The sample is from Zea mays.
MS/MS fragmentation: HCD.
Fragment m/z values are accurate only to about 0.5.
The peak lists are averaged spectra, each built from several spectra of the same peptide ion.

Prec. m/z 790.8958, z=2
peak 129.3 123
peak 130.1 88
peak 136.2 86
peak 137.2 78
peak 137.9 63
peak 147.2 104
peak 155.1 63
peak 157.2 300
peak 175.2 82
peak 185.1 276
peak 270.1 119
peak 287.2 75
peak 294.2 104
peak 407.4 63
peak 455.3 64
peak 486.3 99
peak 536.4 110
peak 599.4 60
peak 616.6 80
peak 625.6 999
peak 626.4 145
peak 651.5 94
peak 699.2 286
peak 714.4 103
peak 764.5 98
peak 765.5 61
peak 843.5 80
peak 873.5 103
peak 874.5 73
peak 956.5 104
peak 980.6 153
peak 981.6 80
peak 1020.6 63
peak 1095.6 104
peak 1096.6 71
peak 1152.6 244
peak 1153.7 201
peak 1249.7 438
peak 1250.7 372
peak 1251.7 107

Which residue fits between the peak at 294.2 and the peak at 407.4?
They sit 113.2 apart, and that matches leucine or isoleucine (L/I) (residue mass 113.1).

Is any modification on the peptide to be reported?
No, nothing to report.

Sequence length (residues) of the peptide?
Number of residues: 14.

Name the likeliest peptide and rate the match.
ALFPGDSEIDELFK (very high)

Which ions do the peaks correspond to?
y11^2+ at 625.6, y11 at 1249.7, y11 13C at 1250.7, a2 at 157.2, y12^2+ at 699.2, b2 at 185.1, y10 at 1152.6, y10 13C at 1153.7, y8 at 980.6, y4 at 536.4, y1 at 147.2, y2 at 294.2, y9 at 1095.6, b5 at 486.3, y6 at 764.5, y5 at 651.5, y8 13C at 981.6, y11-18^2+ at 616.6, y9 13C at 1096.6, y3 at 407.4, y6 13C at 765.5

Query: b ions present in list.
b2 and b5.

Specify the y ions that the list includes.
y1, y2, y3, y4, y5, y6, y8, y9, y10, y11 and y12.